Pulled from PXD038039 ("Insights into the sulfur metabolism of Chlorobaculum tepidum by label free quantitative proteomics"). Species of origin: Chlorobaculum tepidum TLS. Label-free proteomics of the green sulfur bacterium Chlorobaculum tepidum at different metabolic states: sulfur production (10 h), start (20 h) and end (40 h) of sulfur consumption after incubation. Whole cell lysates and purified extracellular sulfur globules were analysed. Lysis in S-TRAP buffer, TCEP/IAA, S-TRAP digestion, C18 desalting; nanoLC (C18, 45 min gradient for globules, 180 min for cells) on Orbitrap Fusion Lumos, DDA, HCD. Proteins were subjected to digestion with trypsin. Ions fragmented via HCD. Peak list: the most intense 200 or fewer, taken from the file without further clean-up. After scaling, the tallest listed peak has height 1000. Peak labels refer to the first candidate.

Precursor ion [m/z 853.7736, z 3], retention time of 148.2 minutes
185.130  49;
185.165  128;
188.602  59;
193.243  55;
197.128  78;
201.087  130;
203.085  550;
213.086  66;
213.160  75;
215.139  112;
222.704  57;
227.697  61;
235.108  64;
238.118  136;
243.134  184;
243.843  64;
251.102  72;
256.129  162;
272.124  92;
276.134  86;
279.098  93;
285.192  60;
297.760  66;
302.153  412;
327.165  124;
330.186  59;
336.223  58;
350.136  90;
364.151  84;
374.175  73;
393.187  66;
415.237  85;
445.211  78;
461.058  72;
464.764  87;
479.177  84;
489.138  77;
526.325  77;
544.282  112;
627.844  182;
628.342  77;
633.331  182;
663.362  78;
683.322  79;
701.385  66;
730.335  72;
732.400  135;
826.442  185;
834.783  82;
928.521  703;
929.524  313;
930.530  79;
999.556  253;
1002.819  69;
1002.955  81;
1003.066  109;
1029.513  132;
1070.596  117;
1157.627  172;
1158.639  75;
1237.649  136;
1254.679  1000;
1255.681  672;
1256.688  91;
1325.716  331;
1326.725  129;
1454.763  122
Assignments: 185.165 int(VI-28), 197.128 int(PV), 201.087 int(AE), 203.085 b2, 213.160 int(VI), 215.139 int(IE-28), 235.108 int(YA), 238.118 int(APS-18), 243.134 int(IE), 251.102 int(DY-28), 256.129 int(APS), 272.124 int(AEA), 279.098 int(DY), 302.153 b3, 327.165 int(APSA), 350.136 int(DYA), 364.151 int(YAE), 415.237 b4, 464.764 y8^2, 479.177 int(DYAE), 544.282 b5, 627.844 y12^2, 628.342 y12^2 iso1, 633.331 y5, 663.362 y13^2, 732.400 y6, 928.521 y8, 929.524 y8 iso1, 930.530 y8 iso2, 999.556 y9, 1070.596 y10, 1157.627 y11, 1158.639 y11 iso1, 1237.649 y12-17, 1254.679 y12, 1255.681 y12 iso1, 1256.688 y12 iso2, 1325.716 y13, 1326.725 y13 iso1, 1454.763 y14
Plausible peptides: {"MAVIELVDYAEAPSAAPVVSKQDR": "99%"}
Mods: none | Calculated monoisotopic mass: 2558.3050 Da | Error: -2.4 ppm | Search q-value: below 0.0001 | Taxon: Chlorobaculum tepidum